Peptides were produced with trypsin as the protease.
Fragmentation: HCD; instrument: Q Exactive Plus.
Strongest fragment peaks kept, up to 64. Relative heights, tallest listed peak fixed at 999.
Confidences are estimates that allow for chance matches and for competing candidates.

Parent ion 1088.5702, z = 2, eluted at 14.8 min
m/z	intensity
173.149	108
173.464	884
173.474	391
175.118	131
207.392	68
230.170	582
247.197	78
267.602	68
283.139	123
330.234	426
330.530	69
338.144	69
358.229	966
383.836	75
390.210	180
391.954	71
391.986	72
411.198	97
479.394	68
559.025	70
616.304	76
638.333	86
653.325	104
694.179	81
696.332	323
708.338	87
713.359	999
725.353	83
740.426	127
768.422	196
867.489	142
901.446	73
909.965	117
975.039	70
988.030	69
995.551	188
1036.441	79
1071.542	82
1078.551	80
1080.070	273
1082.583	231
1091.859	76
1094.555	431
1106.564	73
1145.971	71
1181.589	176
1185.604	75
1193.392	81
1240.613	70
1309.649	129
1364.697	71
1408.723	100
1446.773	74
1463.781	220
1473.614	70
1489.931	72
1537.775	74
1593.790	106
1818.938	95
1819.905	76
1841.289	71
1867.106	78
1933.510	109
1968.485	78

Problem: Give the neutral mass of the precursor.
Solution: With 1.00728 as the proton mass, (m/z − 1.00728) × 2 = 2175.126 Da.

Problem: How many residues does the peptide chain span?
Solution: 18 residues long.

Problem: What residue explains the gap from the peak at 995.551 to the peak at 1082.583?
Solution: It works out to 87.032, which fits serine (S) (residue mass 87.032).

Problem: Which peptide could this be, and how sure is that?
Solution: [+229.1629]-QPQGQVQSPGQVPPESQR - almost certain

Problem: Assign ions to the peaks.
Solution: 175.118 is y1+ | 230.170 is whole tag | 283.139 is PQG internal | 330.234 is a1+ | 358.229 is b1+ | 390.210 is y3+ | 411.198 is PQGQ internal | 616.304 is y5+ | 696.332 is y6-NH3+ | 713.359 is y6+ | 740.426 is a5+ | 768.422 is b5+ | 867.489 is b6+ | 901.446 is y17-NH3++ | 909.965 is y17++ | 995.551 is b7+ | 1080.070 is precursor-NH3++ | 1082.583 is b8+ | 1094.555 is y10+ | 1181.589 is y11+ | 1309.649 is y12+ | 1364.697 is b11+ | 1408.723 is y13+ | 1446.773 is b12-NH3+ | 1463.781 is b12+ | 1593.790 is y15+

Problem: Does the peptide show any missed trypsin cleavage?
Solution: No missed sites.

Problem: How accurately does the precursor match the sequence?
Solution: Referenced to the computed m/z of 1088.5690, the error is +1.1 ppm.